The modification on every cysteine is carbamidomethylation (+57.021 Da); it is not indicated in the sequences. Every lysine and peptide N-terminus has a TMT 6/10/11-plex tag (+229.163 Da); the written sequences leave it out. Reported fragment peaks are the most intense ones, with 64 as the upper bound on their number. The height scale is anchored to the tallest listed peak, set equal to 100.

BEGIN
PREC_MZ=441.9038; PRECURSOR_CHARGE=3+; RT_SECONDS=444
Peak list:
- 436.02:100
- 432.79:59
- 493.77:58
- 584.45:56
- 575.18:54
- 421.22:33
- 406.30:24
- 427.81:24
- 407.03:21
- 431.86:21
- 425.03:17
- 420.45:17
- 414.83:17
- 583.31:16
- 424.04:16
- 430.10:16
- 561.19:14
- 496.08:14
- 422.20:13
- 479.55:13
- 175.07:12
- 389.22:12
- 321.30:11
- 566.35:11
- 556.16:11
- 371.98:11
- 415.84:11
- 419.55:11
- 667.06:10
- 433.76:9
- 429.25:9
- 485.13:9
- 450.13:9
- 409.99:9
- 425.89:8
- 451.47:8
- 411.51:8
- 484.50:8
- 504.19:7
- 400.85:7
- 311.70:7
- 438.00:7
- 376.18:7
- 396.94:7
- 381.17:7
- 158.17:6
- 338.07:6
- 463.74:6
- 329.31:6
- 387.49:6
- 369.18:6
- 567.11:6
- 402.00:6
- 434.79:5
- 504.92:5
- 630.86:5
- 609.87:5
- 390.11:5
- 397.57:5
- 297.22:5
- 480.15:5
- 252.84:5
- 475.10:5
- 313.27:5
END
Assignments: y1 (175.07); y2 (338.07); y3 (425.03); y4 (496.08); y6 (667.06); y8^2+ (421.22); b6^2+ (414.83); b7^2+ (450.13); b8^2+ (493.77); b9^2+ (575.18); b9-H2O^2+ (566.35); prec-H2O^3+ (436.02)
Best match: RPSSGNASYR
Est. probability: 0.99
Close rivals: none found
Modified residues: only the fixed ones | Error: +0.1 ppm | Share of listed intensity explained: 37% | Backbone bonds with an ion: 6 of 9 | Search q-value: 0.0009

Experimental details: Source organism: Mus musculus. Proteolysis was carried out with trypsin. The technique used to fragment the peptides was CID. Fragment m/z values are accurate only to about 0.5.